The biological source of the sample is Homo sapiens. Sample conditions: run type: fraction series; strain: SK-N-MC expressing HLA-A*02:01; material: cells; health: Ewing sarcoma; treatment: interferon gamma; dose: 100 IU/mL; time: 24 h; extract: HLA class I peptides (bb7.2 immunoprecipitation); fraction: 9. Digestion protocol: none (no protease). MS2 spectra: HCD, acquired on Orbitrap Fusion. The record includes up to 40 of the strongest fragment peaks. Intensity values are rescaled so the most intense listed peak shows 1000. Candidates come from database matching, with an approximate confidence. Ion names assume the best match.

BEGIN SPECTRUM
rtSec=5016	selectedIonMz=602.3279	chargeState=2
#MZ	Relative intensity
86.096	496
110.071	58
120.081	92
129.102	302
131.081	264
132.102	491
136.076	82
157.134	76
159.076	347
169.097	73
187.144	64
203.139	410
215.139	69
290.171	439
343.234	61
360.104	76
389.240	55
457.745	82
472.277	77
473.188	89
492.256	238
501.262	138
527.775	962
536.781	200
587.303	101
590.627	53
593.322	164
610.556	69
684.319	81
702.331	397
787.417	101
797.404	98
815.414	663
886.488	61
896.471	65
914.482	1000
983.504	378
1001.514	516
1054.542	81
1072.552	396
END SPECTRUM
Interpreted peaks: y1 +L at 132.102 | y2 +A at 203.139 | y3 +S at 290.171 | y4 +V at 389.240 | b3 +KTI at 343.234 | b4 +E at 472.277 | b5 +D at 587.303 | b6 +D at 702.331 | b7 +L at 815.414 | b8 +V at 914.482 | b8(2+) at 457.745 | b9 +S at 1001.514 | b9(2+) at 501.262 | b10 +A at 1072.552 | b10(2+) at 536.781 | b6-H2O at 684.319 | b7-H2O at 797.404 | b8-H2O at 896.471 | b9-H2O at 983.504 | b9-H2O(2+) at 492.256 | b10-H2O at 1054.542 | b10-H2O(2+) at 527.775 | a7 at 787.417 | a8 at 886.488 | prec-H2O(2+) at 593.322 | int. SA-CO at 131.081 | int. SA at 159.076 | int. TI-CO at 187.144 | int. TI at 215.139 | int. EDD at 360.104 | int. IEDD at 473.188 | Imm-L/I at 86.096
Best candidate: KTIEDDLVSAL, 99%
Formula: C52H90N12O20 | Calculated mass: 1202.6394 Da | Precursor mass error: +1.5 ppm | Intensity explained: 92% | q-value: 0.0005 | Precursor neutral mass: 1202.641 Da | Order taken from the database: K1-I3